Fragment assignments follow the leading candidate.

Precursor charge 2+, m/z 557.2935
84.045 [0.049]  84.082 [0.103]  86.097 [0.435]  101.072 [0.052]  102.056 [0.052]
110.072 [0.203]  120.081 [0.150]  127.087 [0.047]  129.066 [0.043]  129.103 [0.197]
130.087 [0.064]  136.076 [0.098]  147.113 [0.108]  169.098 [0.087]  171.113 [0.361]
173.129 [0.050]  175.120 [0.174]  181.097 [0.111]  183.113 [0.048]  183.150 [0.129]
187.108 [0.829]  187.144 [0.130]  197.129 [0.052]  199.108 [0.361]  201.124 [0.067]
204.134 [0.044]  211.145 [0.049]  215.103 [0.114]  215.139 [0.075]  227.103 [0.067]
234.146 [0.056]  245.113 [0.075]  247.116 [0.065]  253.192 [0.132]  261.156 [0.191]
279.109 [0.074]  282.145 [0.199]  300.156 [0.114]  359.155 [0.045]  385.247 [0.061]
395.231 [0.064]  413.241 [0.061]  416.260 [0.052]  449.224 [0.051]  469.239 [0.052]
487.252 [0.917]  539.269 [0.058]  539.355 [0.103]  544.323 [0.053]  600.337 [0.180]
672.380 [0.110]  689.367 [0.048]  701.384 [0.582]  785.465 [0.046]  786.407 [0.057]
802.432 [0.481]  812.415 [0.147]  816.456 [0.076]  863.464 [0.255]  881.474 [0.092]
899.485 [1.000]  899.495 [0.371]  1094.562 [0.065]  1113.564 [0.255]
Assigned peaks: 147.11 [y1 +K]; 204.13 [y2 +G]; 261.16 [y3 +G]; 487.25 [y5 +PE]; 600.34 [y6 +L]; 701.38 [y7 +T]; 802.43 [y8 +T]; 899.49 [y9 +P]; 215.10 [b2 +DV]; 129.10 [y1-18]; 130.09 [y1-17]; 469.24 [y5-18]; 881.47 [y9-18]; 187.11 [a2]; 171.11 [int. PT-28]; 181.10 [int. PT-18]; 183.15 [int. LP-28]; 187.14 [int. TL-28]; 197.13 [int. VP]; 199.11 [int. PT]; 211.15 [int. LP]; 215.14 [int. TL]; 227.10 [int. PE]; 282.15 [int. PTT-18]; 300.16 [int. PTT]; 413.24 [int. PTTL]; 84.05 [immonium E-18]; 84.08 [immonium K-17]; 86.10 [immonium L/I]; 102.06 [immonium E]
Top candidate: DVPTTLPEGGK
ID confidence: 99%
Lower-ranked matches: none in contention
PTMs: none | Elemental formula: C48H80N12O18 | Calculated monoisotopic mass: 1112.5714 Da | Mass error: +1.0 ppm | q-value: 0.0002 | Protein: Porphobilinogen deaminase (SMACR_07975, A0A8S8ZMP3) | Protein positions: 86-96 | Species: Sordaria macrospora | Precursor neutral mass: 1112.572 Da

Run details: organism=Sordaria macrospora. Conditions of this sample: material: mycelium; medium: Sordaria Westergaard's medium with 50 nM biotin and 40 mg/L arginine; time: 4 days growth; treatment: biotin boost 10 µM, 30 min; extract: biotin affinity purification (Strep-Tactin). The proteins had been digested by trypsin. MS used: Q Exactive HF. Multiply charged fragments may be listed at their singly charged m/z, since the data were charge-deconvoluted.